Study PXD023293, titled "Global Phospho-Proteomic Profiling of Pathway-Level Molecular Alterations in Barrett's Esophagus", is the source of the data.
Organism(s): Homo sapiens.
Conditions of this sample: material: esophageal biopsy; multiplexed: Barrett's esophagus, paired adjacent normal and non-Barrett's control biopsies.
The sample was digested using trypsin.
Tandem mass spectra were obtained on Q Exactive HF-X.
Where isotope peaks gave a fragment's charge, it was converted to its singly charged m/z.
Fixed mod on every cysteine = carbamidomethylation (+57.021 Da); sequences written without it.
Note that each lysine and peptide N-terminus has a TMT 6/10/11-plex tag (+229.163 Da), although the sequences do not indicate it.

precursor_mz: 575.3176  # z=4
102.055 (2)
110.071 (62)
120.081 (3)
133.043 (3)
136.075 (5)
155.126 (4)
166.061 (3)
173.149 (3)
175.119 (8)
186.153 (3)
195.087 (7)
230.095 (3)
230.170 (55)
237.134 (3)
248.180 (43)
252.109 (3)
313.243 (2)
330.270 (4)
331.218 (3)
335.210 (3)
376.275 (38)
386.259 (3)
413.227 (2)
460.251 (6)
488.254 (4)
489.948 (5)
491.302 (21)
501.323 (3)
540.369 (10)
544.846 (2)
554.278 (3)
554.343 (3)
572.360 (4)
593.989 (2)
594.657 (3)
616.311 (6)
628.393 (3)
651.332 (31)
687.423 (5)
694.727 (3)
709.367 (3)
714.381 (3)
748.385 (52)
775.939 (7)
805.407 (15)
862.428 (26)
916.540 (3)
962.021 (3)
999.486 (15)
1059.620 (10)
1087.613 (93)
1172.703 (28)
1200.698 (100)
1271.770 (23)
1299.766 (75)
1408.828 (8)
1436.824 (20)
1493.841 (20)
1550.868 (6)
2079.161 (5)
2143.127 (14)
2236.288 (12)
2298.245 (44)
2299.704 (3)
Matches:
1) EEQNKLVHGGPCDK: 99%
Elemental formula: C90[13C]12H167N24[15N]3O30S
Calculated mass: 2297.2407 Da
Precursor mass error: +0.3 ppm
Bonds covered: 11 of 13
From protein: Kallikrein-6 (KLK6, Q92876)
Protein positions: 17-30
Species: Homo sapiens
Peptide ends: one end was not made by the enzyme
Residues the ladder does not order: E1-E2, N4-K5
Peak labels:
102.055 (2) imm. E
110.071 (62) imm. H
120.081 (3) n/a
133.043 (3) imm. C(cam)
136.075 (5) n/a
155.126 (4) n/a
166.061 (3) n/a
173.149 (3) n/a
175.119 (8) n/a
186.153 (3) n/a
195.087 (7) int(HG)
230.095 (3) n/a
230.170 (55) whole tag
237.134 (3) int(VH)
248.180 (43) n/a
252.109 (3) int(HGG)
313.243 (2) n/a
330.270 (4) n/a
331.218 (3) a1
335.210 (3) n/a
376.275 (38) y1
386.259 (3) n/a
413.227 (2) n/a
460.251 (6) n/a
488.254 (4) b2
489.948 (5) n/a
491.302 (21) y2
501.323 (3) n/a
540.369 (10) n/a
544.846 (2) n/a
554.278 (3) n/a
554.343 (3) n/a
572.360 (4) n/a
593.989 (2) n/a
594.657 (3) n/a
616.311 (6) b3
628.393 (3) n/a
651.332 (31) y3
687.423 (5) n/a
694.727 (3) n/a
709.367 (3) n/a
714.381 (3) n/a
748.385 (52) y4
775.939 (7) b10²⁺
805.407 (15) y5
862.428 (26) y6
916.540 (3) n/a
962.021 (3) n/a
999.486 (15) y7
1059.620 (10) a5
1087.613 (93) b5
1172.703 (28) a6
1200.698 (100) b6
1271.770 (23) a7
1299.766 (75) b7
1408.828 (8) a8
1436.824 (20) b8
1493.841 (20) b9
1550.868 (6) b10
2079.161 (5) n/a
2143.127 (14) n/a
2236.288 (12) n/a
2298.245 (44) prec
2299.704 (3) n/a